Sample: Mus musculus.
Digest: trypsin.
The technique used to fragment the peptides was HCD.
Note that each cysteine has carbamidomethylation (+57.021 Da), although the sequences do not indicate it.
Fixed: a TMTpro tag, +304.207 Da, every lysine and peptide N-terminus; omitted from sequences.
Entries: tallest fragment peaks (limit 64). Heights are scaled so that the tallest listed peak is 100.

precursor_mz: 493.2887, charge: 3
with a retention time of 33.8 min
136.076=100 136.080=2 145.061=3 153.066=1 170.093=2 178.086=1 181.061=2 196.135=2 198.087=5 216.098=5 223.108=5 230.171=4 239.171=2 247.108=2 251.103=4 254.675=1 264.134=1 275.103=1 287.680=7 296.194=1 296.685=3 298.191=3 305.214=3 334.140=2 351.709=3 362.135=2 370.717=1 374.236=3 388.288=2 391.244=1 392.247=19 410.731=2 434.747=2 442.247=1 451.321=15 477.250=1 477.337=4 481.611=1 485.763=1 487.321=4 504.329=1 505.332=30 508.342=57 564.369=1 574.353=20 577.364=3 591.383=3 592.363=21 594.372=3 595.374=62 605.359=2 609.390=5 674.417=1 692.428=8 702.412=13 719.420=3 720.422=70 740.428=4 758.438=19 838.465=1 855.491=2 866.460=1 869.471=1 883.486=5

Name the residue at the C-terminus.
Lysine [K].

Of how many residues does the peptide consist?
The peptide is 8 residues long.

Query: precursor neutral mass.
Evaluating 3 × (m/z − 1.00728) gives 1476.844 Da.

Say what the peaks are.
451.321 [y1]; 508.342 [y2]; 254.675 [y2++]; 595.374 [y3]; 298.191 [y3++]; 758.438 [y4]; 392.247 [b1]; 505.332 [b2]; 592.363 [b3]; 720.422 [b4]; 883.486 [b5]; 577.364 [y3-H2O]; 740.428 [y4-H2O]; 370.717 [y4-H2O++]; 869.471 [y5-NH3]; 434.747 [y5-H2O++]; 487.321 [b2-H2O]; 574.353 [b3-H2O]; 702.412 [b4-H2O]; 866.460 [b5-NH3]; 477.337 [a2]; 564.369 [a3]; 692.428 [a4]; 855.491 [a5]; 145.061 [internal SG]; 198.087 [internal SQ-H2O]; 216.098 [internal SQ]; 223.108 [internal YS-CO]; 251.103 [internal YS]; 136.076 [immonium Y]; 305.214 [tag ion]

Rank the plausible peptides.
SISQYSGK
Match probability: 0.99

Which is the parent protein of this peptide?
Testican-2 (Spock2, Q9ER58), residues 47 to 54.

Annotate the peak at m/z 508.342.
The peak at m/z 508.342 is the ion y2, which here means the last 2 residues (GK), charge 1+.